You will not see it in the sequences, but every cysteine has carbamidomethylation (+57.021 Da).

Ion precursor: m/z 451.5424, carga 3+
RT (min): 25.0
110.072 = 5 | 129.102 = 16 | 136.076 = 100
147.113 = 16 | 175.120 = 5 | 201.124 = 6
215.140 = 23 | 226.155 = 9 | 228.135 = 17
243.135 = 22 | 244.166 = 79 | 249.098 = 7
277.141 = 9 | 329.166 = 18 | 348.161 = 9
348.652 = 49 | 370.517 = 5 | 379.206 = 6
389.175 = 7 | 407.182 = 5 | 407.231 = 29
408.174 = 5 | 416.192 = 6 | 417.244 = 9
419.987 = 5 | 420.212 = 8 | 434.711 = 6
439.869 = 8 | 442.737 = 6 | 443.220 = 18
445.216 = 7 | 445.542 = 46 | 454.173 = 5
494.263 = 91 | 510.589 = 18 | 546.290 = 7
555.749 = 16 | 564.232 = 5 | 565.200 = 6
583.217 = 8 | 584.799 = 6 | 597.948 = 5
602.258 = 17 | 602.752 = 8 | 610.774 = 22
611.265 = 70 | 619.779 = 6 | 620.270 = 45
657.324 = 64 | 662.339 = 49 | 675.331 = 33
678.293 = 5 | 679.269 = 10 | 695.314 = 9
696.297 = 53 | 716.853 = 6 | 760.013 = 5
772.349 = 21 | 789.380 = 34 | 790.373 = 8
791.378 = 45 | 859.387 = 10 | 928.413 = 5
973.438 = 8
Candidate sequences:
1. IQ(+0.98)HNSDYSYPK [high, 99%]
PTMs: deamidation on Q2
Monoisotopic mass: 1351.6044 Da
Backbone bonds with an ion: 10 of 10
Source protein: Trafficking protein particle complex subunit 8 (TRAPPC8, Q9Y2L5)
Taxon: Homo sapiens
Neutral mass: 1351.605 Da
Order not fixed by the main ion series: none
Peak annotations: 110.07 H immonium, 129.10 y(1)-H2O, 136.08 Y immonium, 147.11 y(1), 215.14 a(2), 226.16 y(2)-H2O, 243.14 b(2), 244.17 y(2), 329.17 y(5)++, 348.65 b(6)++, 407.23 y(3), 445.54 parent-H2O+++, 454.17 int HNSD, 494.26 y(4), 555.75 y(9)++, 611.27 y(10)-H2O++, 620.27 y(10)++, 657.32 y(5), 678.29 b(6)-H2O, 679.27 b(6)-NH3, 696.30 b(6), 772.35 y(6), 859.39 y(7), 973.44 y(8)

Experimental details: The sample analysed here came from Homo sapiens. Protein cleavage by trypsin. Fragmentation was done with HCD.